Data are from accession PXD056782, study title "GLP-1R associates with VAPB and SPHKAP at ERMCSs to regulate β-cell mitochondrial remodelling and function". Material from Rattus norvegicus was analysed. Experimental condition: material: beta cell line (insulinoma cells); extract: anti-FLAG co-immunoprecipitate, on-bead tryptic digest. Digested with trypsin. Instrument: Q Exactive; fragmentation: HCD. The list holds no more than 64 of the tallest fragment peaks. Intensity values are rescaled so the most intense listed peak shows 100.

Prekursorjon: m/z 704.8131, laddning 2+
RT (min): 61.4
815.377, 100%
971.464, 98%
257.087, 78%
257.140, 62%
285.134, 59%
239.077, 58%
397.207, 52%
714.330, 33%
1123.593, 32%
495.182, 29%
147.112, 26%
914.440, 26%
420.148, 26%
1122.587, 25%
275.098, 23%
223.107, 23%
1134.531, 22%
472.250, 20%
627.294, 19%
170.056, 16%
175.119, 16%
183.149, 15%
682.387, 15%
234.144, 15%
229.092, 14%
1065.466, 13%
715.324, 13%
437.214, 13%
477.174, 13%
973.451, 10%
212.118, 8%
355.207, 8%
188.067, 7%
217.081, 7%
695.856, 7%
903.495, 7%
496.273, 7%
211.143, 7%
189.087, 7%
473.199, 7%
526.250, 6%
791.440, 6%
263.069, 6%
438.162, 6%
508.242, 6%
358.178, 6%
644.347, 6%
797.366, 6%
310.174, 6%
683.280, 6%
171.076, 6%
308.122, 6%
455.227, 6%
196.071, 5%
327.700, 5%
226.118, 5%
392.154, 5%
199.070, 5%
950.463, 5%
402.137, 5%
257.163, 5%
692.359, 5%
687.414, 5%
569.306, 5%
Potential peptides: {"[+43.0058]-GSSYGVTSTESYK": "probable, 90%"}
Elemental formula: C59H89N15O25; Precursor error: -2.7 ppm; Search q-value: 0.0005; From protein: RNA-binding protein 10 (Rbm10, P70501); Organism: Rattus norvegicus; Neutral mass: 1407.612 Da; Order not shown by the fragments: G1-S2
Fragment assignments: 147.11 [y1]; 310.17 [y2]; 397.21 [y3]; 526.25 [y4]; 627.29 [y5]; 714.33 [y6]; 815.38 [y7]; 914.44 [y8]; 971.46 [y9]; 1134.53 [y10]; 188.07 [b2]; 275.10 [b3]; 438.16 [b4]; 495.18 [b5]; 508.24 [y4-H2O]; 797.37 [y7-H2O]; 170.06 [b2-H2O]; 257.09 [b3-H2O]; 420.15 [b4-H2O]; 477.17 [b5-H2O]; 171.08 [int. TS-H2O]; 189.09 [int. TS]; 199.07 [int. ES-H2O]; 217.08 [int. ES]; 308.12 [int. SYG]